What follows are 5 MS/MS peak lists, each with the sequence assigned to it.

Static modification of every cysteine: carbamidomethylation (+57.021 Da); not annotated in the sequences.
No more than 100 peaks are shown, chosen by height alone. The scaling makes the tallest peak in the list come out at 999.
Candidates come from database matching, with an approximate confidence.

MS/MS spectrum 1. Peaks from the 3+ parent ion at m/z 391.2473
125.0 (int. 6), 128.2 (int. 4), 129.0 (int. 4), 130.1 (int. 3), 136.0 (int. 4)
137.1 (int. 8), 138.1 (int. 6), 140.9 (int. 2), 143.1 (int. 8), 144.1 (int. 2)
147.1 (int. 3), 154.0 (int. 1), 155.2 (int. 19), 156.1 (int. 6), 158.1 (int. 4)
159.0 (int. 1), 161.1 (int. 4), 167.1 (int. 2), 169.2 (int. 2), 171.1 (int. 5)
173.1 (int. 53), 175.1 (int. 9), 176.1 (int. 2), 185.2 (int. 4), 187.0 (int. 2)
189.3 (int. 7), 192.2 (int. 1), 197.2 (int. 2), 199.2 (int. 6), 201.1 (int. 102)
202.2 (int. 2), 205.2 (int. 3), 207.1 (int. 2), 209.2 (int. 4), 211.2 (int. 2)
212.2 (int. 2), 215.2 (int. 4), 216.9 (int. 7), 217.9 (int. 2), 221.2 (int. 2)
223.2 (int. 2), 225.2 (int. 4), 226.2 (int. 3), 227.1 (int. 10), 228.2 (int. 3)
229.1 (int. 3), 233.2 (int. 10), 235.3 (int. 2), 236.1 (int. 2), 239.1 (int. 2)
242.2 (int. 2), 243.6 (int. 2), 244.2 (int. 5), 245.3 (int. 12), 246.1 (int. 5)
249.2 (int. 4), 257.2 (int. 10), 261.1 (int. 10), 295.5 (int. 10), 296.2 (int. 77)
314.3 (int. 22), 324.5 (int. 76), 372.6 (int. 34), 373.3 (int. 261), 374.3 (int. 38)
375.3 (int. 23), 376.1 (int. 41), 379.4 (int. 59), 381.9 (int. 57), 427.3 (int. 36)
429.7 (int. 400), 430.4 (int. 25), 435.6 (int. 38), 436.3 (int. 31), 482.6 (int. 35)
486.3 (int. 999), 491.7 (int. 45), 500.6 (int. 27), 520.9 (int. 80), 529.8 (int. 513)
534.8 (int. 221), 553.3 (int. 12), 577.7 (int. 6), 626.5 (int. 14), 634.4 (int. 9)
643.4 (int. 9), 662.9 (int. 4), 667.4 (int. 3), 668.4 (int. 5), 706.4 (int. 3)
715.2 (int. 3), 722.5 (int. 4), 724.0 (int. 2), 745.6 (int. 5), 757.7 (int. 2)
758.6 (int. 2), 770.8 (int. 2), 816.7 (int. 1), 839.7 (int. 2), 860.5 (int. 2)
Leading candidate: LSIIGR(+10)PNVGK(+8) - 99%
Elemental formula: C39[13C]12H92N10[15N]6O14 | Backbone bonds with an ion: 4 of 10 | Protein: GTPase Der (der, A6QH24)
Interpreted peaks: 373.3 -> y7^2, 429.7 -> y8^2, 486.3 -> y9^2, 529.8 -> y10^2, 201.1 -> b2, 314.3 -> b3, 427.3 -> b4, 520.9 -> y10-H2O^2, 296.2 -> b3-H2O, 173.1 -> a2

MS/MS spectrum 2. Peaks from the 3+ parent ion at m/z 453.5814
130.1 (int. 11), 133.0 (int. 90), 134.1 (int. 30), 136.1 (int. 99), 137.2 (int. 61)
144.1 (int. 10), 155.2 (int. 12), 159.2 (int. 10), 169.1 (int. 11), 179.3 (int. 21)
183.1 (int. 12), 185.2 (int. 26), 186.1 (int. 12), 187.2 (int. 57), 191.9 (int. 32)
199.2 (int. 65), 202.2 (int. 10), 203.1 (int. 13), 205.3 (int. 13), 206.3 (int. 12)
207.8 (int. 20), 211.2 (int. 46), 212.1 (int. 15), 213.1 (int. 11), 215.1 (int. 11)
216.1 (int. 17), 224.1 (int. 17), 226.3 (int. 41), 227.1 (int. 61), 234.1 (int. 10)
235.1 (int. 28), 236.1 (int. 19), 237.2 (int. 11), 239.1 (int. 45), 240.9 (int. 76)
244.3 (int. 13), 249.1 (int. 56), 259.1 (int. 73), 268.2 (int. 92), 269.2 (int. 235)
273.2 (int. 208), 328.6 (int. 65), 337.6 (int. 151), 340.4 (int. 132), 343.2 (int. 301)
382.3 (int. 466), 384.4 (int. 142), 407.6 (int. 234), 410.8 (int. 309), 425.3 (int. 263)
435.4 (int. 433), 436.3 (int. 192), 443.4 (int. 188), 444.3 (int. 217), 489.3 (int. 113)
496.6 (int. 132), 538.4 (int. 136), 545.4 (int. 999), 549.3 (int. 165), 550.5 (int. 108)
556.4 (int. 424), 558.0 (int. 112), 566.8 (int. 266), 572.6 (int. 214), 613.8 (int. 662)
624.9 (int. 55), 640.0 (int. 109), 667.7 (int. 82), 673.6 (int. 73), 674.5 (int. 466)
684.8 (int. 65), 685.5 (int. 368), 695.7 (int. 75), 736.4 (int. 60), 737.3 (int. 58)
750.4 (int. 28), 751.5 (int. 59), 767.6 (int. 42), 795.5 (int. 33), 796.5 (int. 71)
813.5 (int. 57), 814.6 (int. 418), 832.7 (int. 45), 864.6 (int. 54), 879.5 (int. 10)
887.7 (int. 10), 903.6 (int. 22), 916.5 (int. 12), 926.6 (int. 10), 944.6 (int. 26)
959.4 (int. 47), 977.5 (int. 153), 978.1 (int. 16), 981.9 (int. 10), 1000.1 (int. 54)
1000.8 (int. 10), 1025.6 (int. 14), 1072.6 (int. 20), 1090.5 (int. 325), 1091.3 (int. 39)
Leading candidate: LISELEEYIK(+8)N - 99%
Elemental formula: C55[13C]6H99N11[15N]2O21 | Backbone bonds with an ion: 8 of 10 | Protein: HTH-type transcriptional regulator SarR (sarR, Q7A2M3)
Interpreted peaks: 133.0 -> y1, 269.2 -> y2, 382.3 -> y3, 191.9 -> y3^2, 545.4 -> y4, 273.2 -> y4^2, 674.5 -> y5, 337.6 -> y5^2, 566.8 -> y9^2, 227.1 -> b2, 443.4 -> b4, 556.4 -> b5, 685.5 -> b6, 343.2 -> b6^2, 814.6 -> b7, 407.6 -> b7^2, 977.5 -> b8, 489.3 -> b8^2, 1090.5 -> b9, 613.8 -> b10^2, 558.0 -> y9-H2O^2, 425.3 -> b4-H2O, 538.4 -> b5-H2O, 796.5 -> b7-H2O, 199.2 -> a2, 136.1 -> imm. Y

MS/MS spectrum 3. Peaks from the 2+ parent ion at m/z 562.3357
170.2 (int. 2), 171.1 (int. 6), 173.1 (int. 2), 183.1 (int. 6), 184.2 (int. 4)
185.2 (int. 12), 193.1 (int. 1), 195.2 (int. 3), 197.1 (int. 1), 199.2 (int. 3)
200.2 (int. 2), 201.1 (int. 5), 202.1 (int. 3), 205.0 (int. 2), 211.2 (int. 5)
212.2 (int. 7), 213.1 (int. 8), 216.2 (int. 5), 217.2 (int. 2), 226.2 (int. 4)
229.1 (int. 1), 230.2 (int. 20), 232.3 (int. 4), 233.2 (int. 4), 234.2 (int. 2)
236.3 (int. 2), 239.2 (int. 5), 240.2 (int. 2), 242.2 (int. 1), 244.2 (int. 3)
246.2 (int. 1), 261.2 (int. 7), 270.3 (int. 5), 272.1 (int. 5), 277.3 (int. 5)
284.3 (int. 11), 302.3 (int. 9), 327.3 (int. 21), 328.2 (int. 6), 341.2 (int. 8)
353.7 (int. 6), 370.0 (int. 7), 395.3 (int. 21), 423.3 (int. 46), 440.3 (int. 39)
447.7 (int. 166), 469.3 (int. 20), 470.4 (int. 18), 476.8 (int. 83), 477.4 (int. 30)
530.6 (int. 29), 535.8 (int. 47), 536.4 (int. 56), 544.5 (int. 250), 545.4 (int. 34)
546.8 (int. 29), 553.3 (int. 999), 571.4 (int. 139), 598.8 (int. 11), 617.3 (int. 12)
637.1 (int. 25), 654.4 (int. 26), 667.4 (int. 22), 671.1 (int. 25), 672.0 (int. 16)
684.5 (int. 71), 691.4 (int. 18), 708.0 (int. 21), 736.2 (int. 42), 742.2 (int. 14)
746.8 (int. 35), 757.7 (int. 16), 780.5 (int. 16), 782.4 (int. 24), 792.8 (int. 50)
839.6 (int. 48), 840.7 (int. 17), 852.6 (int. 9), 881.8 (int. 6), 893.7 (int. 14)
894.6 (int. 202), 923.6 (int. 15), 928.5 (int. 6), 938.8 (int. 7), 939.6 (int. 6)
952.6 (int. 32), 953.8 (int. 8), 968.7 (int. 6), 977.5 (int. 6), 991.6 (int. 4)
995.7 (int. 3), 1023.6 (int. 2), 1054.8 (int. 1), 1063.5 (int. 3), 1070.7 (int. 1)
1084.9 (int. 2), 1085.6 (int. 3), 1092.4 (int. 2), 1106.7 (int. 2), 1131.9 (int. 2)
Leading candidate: QTPIIMLTAK(+8) - 99%
Elemental formula: C44[13C]6H90N10[15N]2O14S | Backbone bonds with an ion: 2 of 9
Interpreted peaks: 571.4 -> y5, 894.6 -> y8, 447.7 -> y8^2, 423.3 -> b4-NH3, 536.4 -> b5-NH3, 952.6 -> b9-NH3, 953.8 -> b9-NH3 isotope

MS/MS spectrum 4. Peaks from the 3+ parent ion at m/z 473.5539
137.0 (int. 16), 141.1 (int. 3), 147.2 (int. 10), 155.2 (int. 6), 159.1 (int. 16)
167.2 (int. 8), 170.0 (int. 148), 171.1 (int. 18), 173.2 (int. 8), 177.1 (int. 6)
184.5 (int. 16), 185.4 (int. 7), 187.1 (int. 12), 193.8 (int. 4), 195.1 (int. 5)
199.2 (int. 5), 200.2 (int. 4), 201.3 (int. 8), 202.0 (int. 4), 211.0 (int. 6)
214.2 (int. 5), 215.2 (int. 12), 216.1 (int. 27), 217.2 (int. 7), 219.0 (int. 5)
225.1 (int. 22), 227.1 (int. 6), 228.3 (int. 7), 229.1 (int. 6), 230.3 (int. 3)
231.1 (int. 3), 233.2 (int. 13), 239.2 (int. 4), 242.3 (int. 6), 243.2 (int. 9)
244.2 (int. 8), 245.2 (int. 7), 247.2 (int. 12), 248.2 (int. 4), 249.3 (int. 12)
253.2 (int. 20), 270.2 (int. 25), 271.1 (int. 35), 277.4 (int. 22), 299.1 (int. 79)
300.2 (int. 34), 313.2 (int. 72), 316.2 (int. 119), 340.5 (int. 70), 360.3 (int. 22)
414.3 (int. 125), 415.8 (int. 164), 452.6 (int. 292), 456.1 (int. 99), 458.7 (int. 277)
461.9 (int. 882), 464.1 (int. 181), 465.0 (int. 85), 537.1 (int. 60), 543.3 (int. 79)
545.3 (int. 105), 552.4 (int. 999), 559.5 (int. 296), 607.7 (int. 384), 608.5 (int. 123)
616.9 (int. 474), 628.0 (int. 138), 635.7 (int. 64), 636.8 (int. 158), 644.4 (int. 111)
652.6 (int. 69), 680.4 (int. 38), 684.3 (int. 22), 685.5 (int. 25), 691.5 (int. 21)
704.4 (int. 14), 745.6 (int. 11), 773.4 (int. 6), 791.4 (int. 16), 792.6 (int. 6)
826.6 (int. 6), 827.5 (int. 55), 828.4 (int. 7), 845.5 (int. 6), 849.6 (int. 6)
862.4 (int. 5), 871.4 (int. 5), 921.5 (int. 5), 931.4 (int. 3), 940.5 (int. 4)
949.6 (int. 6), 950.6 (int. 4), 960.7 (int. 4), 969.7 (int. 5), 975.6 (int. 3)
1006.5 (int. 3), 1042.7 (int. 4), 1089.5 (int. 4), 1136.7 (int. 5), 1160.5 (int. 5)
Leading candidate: WEYIFHDDASK(+8) - 99%
Elemental formula: C60[13C]6H87N13[15N]2O20 | Backbone bonds with an ion: 6 of 10 | Protein: Homoserine kinase (thrB, A6QGN2)
Interpreted peaks: 313.2 -> y3, 543.3 -> y5, 680.4 -> y6, 340.5 -> y6^2, 827.5 -> y7, 414.3 -> y7^2, 552.4 -> y9^2, 616.9 -> y10^2, 316.2 -> b2, 225.1 -> y2-NH3, 461.9 -> y8-H2O^2, 607.7 -> y10-H2O^2, 828.4 -> y7 isotope

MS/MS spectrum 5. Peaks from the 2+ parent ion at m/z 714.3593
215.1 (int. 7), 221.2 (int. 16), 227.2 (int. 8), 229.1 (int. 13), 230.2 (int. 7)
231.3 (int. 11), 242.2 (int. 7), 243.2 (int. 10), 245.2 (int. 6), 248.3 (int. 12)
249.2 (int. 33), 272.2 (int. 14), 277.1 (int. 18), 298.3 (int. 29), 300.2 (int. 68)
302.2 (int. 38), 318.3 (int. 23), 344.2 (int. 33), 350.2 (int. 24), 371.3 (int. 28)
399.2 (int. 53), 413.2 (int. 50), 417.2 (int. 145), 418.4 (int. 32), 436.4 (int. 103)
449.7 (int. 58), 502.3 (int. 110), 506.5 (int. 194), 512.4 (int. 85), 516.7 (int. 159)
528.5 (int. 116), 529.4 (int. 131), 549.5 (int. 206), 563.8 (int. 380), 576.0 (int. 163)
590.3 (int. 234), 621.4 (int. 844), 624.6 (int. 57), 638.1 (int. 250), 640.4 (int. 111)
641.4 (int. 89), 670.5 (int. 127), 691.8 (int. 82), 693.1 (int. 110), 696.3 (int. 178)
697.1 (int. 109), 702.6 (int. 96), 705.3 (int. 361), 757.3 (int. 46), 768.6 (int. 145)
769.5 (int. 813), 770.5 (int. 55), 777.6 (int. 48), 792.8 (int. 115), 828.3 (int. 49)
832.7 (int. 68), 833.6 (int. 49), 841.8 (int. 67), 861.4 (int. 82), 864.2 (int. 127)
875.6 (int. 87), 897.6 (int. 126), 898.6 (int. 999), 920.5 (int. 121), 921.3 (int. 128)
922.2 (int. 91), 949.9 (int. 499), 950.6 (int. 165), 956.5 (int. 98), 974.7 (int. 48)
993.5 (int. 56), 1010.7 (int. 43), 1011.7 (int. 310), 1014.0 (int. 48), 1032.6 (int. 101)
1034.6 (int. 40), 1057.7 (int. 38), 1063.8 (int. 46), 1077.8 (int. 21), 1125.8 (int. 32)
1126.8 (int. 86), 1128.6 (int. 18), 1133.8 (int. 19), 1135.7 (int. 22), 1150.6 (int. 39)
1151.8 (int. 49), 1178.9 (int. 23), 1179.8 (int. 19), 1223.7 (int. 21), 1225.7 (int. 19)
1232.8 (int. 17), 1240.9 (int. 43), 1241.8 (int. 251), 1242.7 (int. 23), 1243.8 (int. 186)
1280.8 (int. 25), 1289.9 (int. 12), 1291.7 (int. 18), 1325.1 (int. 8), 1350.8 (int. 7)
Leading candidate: SVDDIEGYLK(+8)DR(+10) - 99%
Elemental formula: C48[13C]12H96N10[15N]6O23 | Backbone bonds with an ion: 9 of 11 | Protein: ABC transporter, substrate-binding protein (NWMN_0173, A0A0H3KDN6)
Interpreted peaks: 300.2 -> y2, 436.4 -> y3, 549.5 -> y4, 769.5 -> y6, 898.6 -> y7, 1011.7 -> y8, 506.5 -> y8^2, 1126.8 -> y9, 563.8 -> y9^2, 1241.8 -> y10, 621.4 -> y10^2, 302.2 -> b3, 417.2 -> b4, 1243.8 -> b11, 1223.7 -> y10-H2O, 399.2 -> b4-H2O, 512.4 -> b5-H2O, 861.4 -> b8-H2O, 974.7 -> b9-H2O, 1225.7 -> b11-H2O, 502.3 -> a5, 705.3 -> precursor-H2O^2, 770.5 -> y6 isotope, 1242.7 -> y10 isotope

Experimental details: Material from Staphylococcus aureus subsp. aureus str. Newman was analysed. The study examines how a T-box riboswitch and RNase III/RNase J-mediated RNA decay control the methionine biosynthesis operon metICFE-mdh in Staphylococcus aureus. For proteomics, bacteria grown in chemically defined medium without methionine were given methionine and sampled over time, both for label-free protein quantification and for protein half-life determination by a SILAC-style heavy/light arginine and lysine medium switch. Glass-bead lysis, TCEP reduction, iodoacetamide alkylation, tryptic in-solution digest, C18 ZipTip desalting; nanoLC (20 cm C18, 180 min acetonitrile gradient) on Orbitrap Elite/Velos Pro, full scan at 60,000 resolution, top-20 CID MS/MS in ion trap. Proteolysis: trypsin. MS2 resolution: low (0.5 m/z tolerance).